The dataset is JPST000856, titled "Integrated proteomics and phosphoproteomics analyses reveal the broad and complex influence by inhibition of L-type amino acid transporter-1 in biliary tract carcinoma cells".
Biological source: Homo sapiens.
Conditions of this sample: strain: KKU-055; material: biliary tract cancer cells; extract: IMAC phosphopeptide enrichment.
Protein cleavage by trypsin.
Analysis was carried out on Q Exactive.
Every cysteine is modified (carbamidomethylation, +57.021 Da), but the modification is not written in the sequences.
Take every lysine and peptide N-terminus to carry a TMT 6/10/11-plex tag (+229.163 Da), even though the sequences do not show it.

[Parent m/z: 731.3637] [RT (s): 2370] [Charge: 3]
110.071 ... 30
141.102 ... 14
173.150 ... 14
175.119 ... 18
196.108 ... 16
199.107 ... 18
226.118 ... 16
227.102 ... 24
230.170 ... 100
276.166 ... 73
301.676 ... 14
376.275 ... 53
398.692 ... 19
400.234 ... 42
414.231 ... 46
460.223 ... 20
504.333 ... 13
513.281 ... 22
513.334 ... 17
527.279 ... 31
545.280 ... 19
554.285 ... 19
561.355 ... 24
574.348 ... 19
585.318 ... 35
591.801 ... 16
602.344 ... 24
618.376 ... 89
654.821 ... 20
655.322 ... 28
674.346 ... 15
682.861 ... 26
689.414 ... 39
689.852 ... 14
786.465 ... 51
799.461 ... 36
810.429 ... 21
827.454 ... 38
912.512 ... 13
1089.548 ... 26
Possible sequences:
#1 RSEPQPEEGS[Phospho]PAGGQK, probability 0.99
Modifications: phosphorylation on S10; Formula: C83[13C]8H149N24[15N]2O34P; Error: +0.8 ppm; Cleavages seen: 10 of 15; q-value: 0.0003; Organism: Homo sapiens; Precursor neutral mass: 2191.069 Da; Order not fixed by the main ion series: R1-E3, P4-Q5, P6-E7, G9-S10
What each peak is: int(EP-CO) = 199.11, int(PQ) = 226.12, int(EP) = 227.10, tag ion = 230.17, b3++ = 301.68, y1 = 376.28, b5++ = 414.23, y2 = 504.33, b7++ = 527.28, y3 = 561.36, a3 = 574.35, b3-NH3 = 585.32, b8++ = 591.80, b3 = 602.34, y4 = 618.38, b10-H3PO4++ = 654.82, b10-H3PO4++ 13C = 655.32, y5 = 689.41, y6 = 786.47, a5 = 799.46, b5-NH3 = 810.43, b5 = 827.45, y8-H3PO4 = 912.51